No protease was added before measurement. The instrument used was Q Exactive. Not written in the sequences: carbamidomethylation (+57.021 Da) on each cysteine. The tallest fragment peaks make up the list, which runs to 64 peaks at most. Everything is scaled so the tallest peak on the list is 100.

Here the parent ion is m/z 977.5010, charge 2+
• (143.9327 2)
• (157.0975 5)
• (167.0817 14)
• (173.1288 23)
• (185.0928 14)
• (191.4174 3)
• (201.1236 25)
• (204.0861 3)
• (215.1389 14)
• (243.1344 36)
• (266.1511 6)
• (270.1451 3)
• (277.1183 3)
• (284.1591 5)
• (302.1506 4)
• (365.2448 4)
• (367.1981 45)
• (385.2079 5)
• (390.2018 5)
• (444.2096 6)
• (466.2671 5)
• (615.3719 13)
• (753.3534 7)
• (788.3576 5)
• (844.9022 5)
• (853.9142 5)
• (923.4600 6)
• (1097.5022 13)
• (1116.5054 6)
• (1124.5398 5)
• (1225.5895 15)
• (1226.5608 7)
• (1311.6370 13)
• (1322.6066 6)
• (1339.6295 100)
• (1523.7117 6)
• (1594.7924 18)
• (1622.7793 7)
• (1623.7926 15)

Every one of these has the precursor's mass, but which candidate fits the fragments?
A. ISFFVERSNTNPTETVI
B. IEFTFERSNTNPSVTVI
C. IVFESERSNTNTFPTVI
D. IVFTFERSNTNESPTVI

Best fit: B

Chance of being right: 99%
Fragment ions: y(6) = 615.3719 | b(2) = 243.1344 | b(3) = 390.2018 | b(7) = 923.4600 | b(9) = 1124.5398 | b(10) = 1225.5895 | b(11) = 1339.6295 | b(13) = 1523.7117 | b(14) = 1622.7793 | b(11)-NH3 = 1322.6066 | b(13)-H2O^2 = 753.3534 | b(15)-NH3^2 = 853.9142 | a(2) = 215.1389 | a(11) = 1311.6370 | a(14) = 1594.7924 | int. PS-CO = 157.0975 | int. PS-H2O = 167.0817 | int. VT-CO = 173.1288 | int. PS = 185.0928 | int. VT = 201.1236 | int. PSV-H2O = 266.1511 | int. EF = 277.1183 | int. PSV = 284.1591 | int. PSVT = 385.2079